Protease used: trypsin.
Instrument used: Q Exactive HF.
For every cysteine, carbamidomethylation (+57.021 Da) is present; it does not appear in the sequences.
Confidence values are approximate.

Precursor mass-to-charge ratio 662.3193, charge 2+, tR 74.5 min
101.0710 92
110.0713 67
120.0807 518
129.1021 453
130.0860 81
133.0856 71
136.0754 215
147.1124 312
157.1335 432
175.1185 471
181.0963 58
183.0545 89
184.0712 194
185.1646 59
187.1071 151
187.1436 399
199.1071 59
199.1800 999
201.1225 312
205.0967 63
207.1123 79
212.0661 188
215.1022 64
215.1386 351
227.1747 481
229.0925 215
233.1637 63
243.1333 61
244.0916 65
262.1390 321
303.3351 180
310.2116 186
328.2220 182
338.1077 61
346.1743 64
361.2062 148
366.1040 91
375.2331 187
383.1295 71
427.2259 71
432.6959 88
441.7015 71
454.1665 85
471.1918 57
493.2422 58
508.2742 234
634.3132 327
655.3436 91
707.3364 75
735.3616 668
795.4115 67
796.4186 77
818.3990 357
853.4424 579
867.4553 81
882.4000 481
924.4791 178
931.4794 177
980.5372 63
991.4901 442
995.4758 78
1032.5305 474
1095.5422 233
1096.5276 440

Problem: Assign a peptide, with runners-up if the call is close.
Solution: NNGNAPTFFVDK, 0.99

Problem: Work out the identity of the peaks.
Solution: 120.0807 -> imm(F), 129.1021 -> y(1)-H2O, 130.0860 -> y(1)-NH3, 147.1124 -> y(1), 212.0661 -> b(2)-NH3, 229.0925 -> b(2), 262.1390 -> y(2), 346.1743 -> int. PTF, 361.2062 -> y(3), 383.1295 -> b(4)-NH3, 427.2259 -> y(7)++, 454.1665 -> b(5)-NH3, 471.1918 -> b(5), 493.2422 -> int. PTFF, 508.2742 -> y(4), 655.3436 -> y(5), 707.3364 -> int. PTFFVD, 853.4424 -> y(7), 924.4791 -> y(8), 1095.5422 -> y(10)

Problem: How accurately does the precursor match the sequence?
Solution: We calculate m/z 662.3200, so the error is -1.1 ppm.